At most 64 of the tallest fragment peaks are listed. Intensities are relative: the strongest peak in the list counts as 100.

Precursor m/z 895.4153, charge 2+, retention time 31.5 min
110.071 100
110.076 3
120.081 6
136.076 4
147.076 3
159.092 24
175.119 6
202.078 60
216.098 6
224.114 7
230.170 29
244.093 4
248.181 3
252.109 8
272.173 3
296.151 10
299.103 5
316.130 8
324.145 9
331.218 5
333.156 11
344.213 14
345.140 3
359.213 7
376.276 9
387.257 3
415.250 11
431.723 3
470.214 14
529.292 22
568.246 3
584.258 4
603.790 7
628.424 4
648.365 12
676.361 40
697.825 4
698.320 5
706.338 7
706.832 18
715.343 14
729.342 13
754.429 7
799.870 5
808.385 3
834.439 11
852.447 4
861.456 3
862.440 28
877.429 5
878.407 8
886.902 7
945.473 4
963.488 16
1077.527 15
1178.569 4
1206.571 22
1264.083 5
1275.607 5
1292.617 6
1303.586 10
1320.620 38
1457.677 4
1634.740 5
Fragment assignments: y1 +Q (147.076), y2 +W (333.156), y3 +H (470.214), y4 +N (584.258), b1 +(+229.16)-N (344.213), b2 +A (415.250), b3 +N (529.292), b4 +F (676.361), b5 +W (862.440), b6 +T (963.488), b7 +N (1077.527), b8 +E (1206.571), b9 +N (1320.620), b10 +H (1457.677), b10(2+) (729.342), y2-NH3 (316.130), b6-H2O (945.473), b9-NH3 (1303.586), a2 (387.257), a4 (648.365), a9 (1292.617), prec-NH3(2+) (886.902), internal TN (216.098), internal NH-CO (224.114), internal NE (244.093), internal NH (252.109), internal HW-CO (296.151), internal HW (324.145), internal TNE (345.140), Imm-H (110.071), Imm-F (120.081), Imm-W (159.092), tag ion (230.170)
Best hit: (+229.16)-NANFWTNENHWQ (confident, 99%)
Mods: a TMT 6/10/11-plex tag on the N-terminus
Elemental formula: C78[13C]4H109N22[15N]O23
Precursor mass error: -0.6 ppm
Intensity explained: 69%
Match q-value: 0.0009
Source protein: MBL fold metallo-hydrolase (EU348_02130, A0A411DI21)
Precursor neutral mass: 1788.816 Da
Specificity: one end was not made by the enzyme
Order not fixed by the main ion series: none

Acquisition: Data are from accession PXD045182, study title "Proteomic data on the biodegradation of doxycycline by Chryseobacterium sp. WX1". The sample was taken from Chryseobacterium sp. P567. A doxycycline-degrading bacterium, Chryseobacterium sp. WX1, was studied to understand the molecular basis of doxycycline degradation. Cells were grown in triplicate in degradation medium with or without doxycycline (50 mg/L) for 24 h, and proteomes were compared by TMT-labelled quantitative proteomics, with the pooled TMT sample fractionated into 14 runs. The sample: strain: WX1; material: cells; time: 24 h; medium: doxycycline degradation medium. For digestion, trypsin was used. Run on Orbitrap Exploris 480, fragmented with HCD.